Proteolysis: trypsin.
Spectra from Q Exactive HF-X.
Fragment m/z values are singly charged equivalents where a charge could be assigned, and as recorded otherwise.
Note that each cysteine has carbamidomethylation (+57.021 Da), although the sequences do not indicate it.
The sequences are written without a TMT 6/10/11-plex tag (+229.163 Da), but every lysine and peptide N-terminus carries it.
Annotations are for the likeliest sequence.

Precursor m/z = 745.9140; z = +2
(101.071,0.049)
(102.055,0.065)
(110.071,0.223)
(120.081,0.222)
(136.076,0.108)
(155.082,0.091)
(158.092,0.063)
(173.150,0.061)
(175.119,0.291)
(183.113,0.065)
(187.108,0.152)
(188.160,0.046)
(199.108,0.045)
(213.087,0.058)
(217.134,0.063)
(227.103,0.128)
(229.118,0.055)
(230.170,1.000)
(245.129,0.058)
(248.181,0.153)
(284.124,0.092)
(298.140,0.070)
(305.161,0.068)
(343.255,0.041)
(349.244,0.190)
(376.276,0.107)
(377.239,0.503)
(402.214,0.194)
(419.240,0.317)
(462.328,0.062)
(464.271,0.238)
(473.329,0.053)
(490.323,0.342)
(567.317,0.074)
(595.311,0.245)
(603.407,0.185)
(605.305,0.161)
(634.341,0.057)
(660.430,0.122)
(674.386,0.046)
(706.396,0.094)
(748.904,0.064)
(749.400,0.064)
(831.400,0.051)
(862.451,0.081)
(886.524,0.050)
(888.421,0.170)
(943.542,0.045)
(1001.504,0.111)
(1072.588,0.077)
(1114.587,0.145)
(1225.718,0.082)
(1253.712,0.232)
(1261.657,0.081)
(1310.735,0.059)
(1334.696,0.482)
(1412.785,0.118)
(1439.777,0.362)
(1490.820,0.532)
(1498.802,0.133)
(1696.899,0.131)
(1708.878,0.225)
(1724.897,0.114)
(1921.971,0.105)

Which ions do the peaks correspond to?
102.055 immonium E; 120.081 immonium F; 158.092 y1-NH3; 175.119 y1; 230.170 cleaved tag; 284.124 internal GPE; 305.161 y2-NH3; 349.244 a1; 377.239 b1; 402.214 y3-NH3; 419.240 y3; 462.328 a2; 490.323 b2; 603.407 b3; 605.305 y5; 660.430 b4; 831.400 y7; 886.524 b6; 888.421 y8; 943.542 b7; 1001.504 y9; 1072.588 b8; 1114.587 y10; 1490.820 parent

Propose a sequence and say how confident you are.
FLIGPEGEPFR
Match confidence: almost certain

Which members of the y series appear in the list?
y1, y3, y5, y7, y8, y9 and y10.

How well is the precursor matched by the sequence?
The mass error is +0.2 ppm, as the calculated m/z is 745.9139.

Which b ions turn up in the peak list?
b1, b2, b3, b4, b6, b7 and b8.